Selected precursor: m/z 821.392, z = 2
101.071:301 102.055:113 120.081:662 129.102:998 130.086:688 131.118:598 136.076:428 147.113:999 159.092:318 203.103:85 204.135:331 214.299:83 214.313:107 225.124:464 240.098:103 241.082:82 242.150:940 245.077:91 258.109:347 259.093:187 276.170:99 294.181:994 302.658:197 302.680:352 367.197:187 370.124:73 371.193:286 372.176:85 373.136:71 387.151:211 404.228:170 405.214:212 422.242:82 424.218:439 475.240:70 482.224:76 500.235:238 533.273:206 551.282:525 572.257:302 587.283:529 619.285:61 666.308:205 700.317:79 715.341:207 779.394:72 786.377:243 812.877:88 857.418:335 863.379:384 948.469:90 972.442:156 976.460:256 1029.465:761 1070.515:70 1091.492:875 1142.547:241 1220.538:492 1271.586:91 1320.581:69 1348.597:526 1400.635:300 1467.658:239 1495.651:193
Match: IQEELGDAAQYGYGK
Estimated confidence: confident, 99%
Other possibilities: n/a
Share of listed intensity explained: 54% | Cleavages seen: 13 of 14 | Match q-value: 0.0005 | Precursor neutral mass: 1640.769 Da | Order not fixed by the main ion series: I1-Q2
Fragment ions: 101.071 imm(Q); 102.055 imm(E); 129.102 y1-H2O; 130.086 y1-NH3; 136.076 imm(Y); 147.113 y1; 204.135 y2; 225.124 b2-NH3; 240.098 int. QE-H2O; 241.082 int. EE-H2O; 242.150 b2; 258.109 int. QE; 259.093 int. EE; 367.197 y3; 371.193 b3; 372.176 int. EEL; 387.151 int. QEE; 424.218 y4; 482.224 b4-H2O; 500.235 b4; 587.283 y5; 715.341 y6; 786.377 y7; 812.877 prec-NH3 2+; 857.418 y8; 972.442 y9; 1029.465 y10; 1142.547 y11; 1271.586 y12; 1400.635 y13

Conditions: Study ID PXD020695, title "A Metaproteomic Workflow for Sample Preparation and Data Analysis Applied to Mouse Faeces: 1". Peptides were produced with trypsin as the protease. The instrument in this experiment was Q Exactive HF; ions were fragmented by HCD.